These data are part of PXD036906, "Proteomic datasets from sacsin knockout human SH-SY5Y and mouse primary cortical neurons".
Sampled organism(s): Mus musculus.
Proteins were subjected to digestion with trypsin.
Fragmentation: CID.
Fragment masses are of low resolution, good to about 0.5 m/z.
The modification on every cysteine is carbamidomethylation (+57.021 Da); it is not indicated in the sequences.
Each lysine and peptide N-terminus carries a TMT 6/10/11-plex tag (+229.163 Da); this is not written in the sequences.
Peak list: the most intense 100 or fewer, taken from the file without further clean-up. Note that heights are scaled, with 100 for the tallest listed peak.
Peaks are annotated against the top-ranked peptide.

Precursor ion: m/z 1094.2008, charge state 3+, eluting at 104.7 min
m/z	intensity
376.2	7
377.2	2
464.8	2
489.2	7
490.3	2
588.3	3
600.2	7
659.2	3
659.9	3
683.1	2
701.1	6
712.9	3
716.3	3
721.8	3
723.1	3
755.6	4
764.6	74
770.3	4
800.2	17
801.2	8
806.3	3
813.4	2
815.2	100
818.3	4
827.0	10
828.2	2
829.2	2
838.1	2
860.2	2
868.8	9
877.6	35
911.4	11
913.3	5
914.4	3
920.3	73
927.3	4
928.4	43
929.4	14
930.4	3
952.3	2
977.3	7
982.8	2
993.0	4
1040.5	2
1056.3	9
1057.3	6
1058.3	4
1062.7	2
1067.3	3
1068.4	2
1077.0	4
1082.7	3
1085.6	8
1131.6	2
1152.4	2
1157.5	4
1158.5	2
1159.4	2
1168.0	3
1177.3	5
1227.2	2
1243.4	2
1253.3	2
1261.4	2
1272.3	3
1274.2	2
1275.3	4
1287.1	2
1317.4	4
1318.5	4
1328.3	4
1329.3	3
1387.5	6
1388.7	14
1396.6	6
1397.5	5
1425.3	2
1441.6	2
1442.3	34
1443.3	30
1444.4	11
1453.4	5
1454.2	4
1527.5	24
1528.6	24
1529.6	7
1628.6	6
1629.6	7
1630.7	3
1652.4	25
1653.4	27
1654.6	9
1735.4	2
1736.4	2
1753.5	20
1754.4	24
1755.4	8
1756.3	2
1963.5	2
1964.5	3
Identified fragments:
* 489.2 = y2
* 490.3 = y2 iso1
* 588.3 = y3
* 659.2 = y9++
* 716.3 = y4
* 723.1 = b5
* 764.6 = y11++
* 770.3 = b12++
* 815.2 = y12++
* 827.0 = b13++
* 838.1 = b6
* 868.8 = b14-NH3++ or b14-H2O++
* 877.6 = b14++
* 920.3 = y14++
* 928.4 = y6
* 929.4 = y6 iso1
* 1056.3 = y7
* 1057.3 = y7 iso1
* 1067.3 = b8
* 1068.4 = b8 iso1
* 1157.5 = y8
* 1158.5 = y8 iso1
* 1227.2 = b9
* 1317.4 = y9
* 1318.5 = y9 iso1
* 1328.3 = b10
* 1329.3 = b10 iso1
* 1387.5 = b23-H2O++
* 1425.3 = b11-NH3
* 1442.3 = b11
* 1443.3 = b11 iso1
* 1527.5 = y11
* 1528.6 = y11 iso1
* 1628.6 = y12
* 1629.6 = y12 iso1
* 1652.4 = b13
* 1653.4 = b13 iso1
* 1753.5 = b14
* 1754.4 = b14 iso1
Best match: ASGDYDNDCTNPITPLCTQPDQVIK
Posterior probability: 0.99
PTMs: only the fixed ones | Elemental formula: C133[13C]8H224N34[15N]2O49S2 | Theoretical neutral mass: 3279.5793 Da | Bond coverage: 16 of 24 | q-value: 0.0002 | Protein match: WD repeat-containing protein 48 (Wdr48, Q8BH57) | Location: 334-358 | Neutral mass: 3279.581 Da